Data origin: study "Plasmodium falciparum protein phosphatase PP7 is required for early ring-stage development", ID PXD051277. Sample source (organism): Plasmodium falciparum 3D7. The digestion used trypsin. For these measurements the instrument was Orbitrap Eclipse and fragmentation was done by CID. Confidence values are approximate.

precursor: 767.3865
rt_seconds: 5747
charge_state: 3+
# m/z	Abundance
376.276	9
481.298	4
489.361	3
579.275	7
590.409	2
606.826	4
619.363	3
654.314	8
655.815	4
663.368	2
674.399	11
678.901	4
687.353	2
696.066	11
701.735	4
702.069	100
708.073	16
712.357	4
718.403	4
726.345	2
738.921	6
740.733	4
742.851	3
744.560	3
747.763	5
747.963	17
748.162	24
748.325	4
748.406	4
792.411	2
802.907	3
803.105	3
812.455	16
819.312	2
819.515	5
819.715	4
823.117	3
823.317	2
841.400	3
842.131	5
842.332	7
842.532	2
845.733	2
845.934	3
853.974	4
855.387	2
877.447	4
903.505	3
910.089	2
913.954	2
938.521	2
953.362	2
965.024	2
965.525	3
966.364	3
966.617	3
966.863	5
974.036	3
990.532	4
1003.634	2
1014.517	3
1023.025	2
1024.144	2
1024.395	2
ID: [TMT6plex]-S[Phospho]VT[Phospho]FEK[TMT6plex]LEENEK[TMT6plex]
Estimated confidence: 99%
PTMs: a TMT 6/10/11-plex tag on the N-terminus, phosphorylation on S1, phosphorylation on T3, a TMT 6/10/11-plex tag on K6 and a TMT 6/10/11-plex tag on K12
Precursor mass error: +0.8 ppm
Matched intensity: 26%
Cleavages seen: 8 of 11
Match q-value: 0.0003
Taxon: Plasmodium falciparum
Identified fragments:
ion	m/z
y1+	376.276
b3-H3PO4+	579.275
b6-H3PO4++	606.826
y3+	619.363
b6++	655.815
b7-H3PO4++	663.368
y7++	674.399
b7++	712.357
b4-H3PO4+	726.345
y8++	738.921
y4+	748.406
b9-H3PO4++	792.411
y9++	812.455
b9++	841.400
y10-H3PO4++	853.974
b5-H3PO4+	855.387
y5+	877.447
y11-H3PO4++	903.505
b11-H3PO4++	913.954
b5+	953.362
y6+	990.532